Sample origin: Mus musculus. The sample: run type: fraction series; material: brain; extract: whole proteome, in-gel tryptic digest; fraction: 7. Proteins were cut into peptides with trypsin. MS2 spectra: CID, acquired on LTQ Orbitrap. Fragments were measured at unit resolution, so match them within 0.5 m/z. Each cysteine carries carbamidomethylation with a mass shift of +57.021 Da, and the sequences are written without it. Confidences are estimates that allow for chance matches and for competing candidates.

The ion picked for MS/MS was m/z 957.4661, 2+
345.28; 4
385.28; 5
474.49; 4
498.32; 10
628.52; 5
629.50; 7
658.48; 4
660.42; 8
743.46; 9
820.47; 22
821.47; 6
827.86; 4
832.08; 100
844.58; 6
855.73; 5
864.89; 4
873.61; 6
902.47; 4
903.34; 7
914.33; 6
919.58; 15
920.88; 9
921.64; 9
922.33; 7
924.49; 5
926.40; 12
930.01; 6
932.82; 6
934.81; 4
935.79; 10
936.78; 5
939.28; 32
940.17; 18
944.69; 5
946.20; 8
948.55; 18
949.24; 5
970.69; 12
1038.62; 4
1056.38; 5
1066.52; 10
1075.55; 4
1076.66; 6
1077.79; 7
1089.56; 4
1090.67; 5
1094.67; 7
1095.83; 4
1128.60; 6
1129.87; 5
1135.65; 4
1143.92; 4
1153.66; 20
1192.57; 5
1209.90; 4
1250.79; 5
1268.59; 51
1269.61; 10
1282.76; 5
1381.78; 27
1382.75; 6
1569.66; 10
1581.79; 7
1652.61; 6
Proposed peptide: QGFSLIDSFVCWETPK
Confidence: 0.90
Not ruled out: none
Mods: only the fixed ones | Molecular formula: C88H128N20O26S | Theoretical neutral mass: 1912.9029 Da | Bonds covered: 10 of 15 | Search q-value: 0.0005 | Protein: Raftlin-2 (Rftn2, Q8CHX7) | Protein positions: 293-308 | Precursor neutral mass: 1912.918 Da
Peaks accounted for: y3 at 345.28; y4 at 474.49; y5 at 660.42; y6 at 820.47; y7 at 919.58; y8 at 1066.52; y9 at 1153.66; y10 at 1268.59; y11 at 1381.78; y13 at 1581.79; b10 at 1094.67; b13 at 1569.66; y7-NH3 at 902.47; y9-H2O at 1135.65; y10-H2O at 1250.79; b6-H2O at 628.52; b6-NH3 at 629.50; b7-H2O at 743.46; b10-H2O at 1076.66; parent-H2O 2+ at 948.55; y6 iso1 at 821.47; b10 iso1 at 1095.83; y10 iso1 at 1269.61; y11 iso1 at 1382.75